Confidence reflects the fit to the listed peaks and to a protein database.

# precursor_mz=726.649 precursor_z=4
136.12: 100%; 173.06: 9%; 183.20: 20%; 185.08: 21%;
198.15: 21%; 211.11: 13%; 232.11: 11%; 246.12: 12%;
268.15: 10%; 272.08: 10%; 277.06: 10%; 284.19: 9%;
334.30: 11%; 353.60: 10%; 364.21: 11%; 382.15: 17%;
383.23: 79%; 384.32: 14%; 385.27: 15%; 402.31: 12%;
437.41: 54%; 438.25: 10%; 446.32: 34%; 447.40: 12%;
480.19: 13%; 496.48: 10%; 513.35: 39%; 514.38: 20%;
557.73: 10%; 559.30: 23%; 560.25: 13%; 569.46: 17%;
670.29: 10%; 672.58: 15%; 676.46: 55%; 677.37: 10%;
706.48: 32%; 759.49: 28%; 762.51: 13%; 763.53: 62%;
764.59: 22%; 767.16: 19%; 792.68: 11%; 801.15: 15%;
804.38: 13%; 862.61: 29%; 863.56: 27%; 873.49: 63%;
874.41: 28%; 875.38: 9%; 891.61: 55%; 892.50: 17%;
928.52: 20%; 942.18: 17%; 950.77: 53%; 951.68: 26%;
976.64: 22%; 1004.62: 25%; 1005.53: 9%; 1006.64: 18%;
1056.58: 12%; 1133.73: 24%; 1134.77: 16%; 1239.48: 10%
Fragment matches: {"136.12": "imm. Y", "246.12": "y2", "383.23": "y3", "384.32": "y3 isotope", "446.32": "b8++", "513.35": "b5", "676.46": "b6", "677.37": "b6 isotope", "706.48": "y6", "759.49": "y15++", "763.53": "y7", "764.59": "y7 isotope", "804.38": "b7", "862.61": "y8", "873.49": "b8-H2O", "874.41": "b8-H2O isotope", "891.61": "b8", "892.50": "b8 isotope", "950.77": "y19++", "976.64": "a9", "1004.62": "b9", "1005.53": "b9 isotope", "1133.73": "y11", "1134.77": "y11 isotope"}
Hits:
  RVVSAYQSLPIGDPSAEGTLVGPLIHAR: 90%
PTMs: none
Chemical formula: C129H211N37O39
Calculated monoisotopic mass: 2902.5665 Da
Matched intensity: 58%
Protein: aldehyde dehydrogenase (NAD(+)) (pcd, I7G4T8)
Protein positions: 335-362
Protein's organism: Mycolicibacterium smegmatis
Neutral mass: 2902.567 Da
Order not fixed by the main ion series: R1-A5, P10-D13, P14-E17, G18-L20, P23-I25, A27-R28

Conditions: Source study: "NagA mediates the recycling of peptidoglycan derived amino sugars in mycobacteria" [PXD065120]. The sample material stems from Mycolicibacterium smegmatis. The sample: material: whole cells; medium: Middlebrook 7H9; time: mid-exponential phase (OD600 0.8); genotype: wild type. Enzyme: trypsin. Acquisition was done on Orbitrap Fusion. The fragment scans are low resolution (about ±0.5 m/z).